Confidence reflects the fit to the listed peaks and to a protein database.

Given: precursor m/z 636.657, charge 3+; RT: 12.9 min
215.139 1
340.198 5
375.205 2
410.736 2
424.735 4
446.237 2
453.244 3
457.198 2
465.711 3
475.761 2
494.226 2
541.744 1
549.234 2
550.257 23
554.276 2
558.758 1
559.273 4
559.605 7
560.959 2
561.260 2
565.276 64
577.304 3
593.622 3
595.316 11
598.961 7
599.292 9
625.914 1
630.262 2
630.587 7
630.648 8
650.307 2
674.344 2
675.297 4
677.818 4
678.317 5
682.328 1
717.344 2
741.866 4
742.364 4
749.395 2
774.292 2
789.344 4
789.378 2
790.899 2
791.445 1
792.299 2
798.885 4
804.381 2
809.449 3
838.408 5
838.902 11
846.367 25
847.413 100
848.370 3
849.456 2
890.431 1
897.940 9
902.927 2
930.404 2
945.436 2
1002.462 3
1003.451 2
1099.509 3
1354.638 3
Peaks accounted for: y4 at 446.237 | y5 +N(+0.98) at 561.260 | y6 +N at 675.297 | y7 +N at 789.344 | y8 +G at 846.367 | y9 +V at 945.436 | y10 +G at 1002.462 | y11 +P at 1099.509 | y11(2+) at 550.257 | y14 +PGT at 1354.638 | y14(2+) at 677.818 | y15(2+) +K at 741.866 | y16(2+) +N at 798.885 | y17(2+) +P at 847.413 | y17(3+) at 565.276 | y18(2+) +T at 897.940 | y18(3+) at 598.961 | b2 +IT at 215.139 | b8 at 809.449 | b14(2+) at 674.344 | y11-NH3(2+) at 541.744 | y17-H2O(2+) at 838.408 | y17-NH3(2+) at 838.902 | b8-H2O at 791.445 | parent-H2O(3+) at 630.648 | int(PNK) at 340.198 | int(PNKPGT) at 595.316 | y18(3+) 13C at 599.292 | y14(2+) 13C at 678.317 | y15(2+) 13C at 742.364
Peptide: ITPNKPGTPGVGNNN(+0.98)NANK
Match confidence: 0.75
Could also be: ITPNKPGTPGVGNNNNAN(+0.98)K [0.10]; ITPNKPGTPGVGNNNN(+0.98)ANK [0.10]
Measured neutral mass: 1906.949 Da

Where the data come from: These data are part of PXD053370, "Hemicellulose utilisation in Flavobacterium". Organism of origin: Flavobacterium sp. F52. Sample details: strain: DSM2064 (UW101); material: whole cells; medium: minimal A medium with xyloglucan. Proteins were proteolysed with trypsin. The instrument used was Orbitrap Fusion.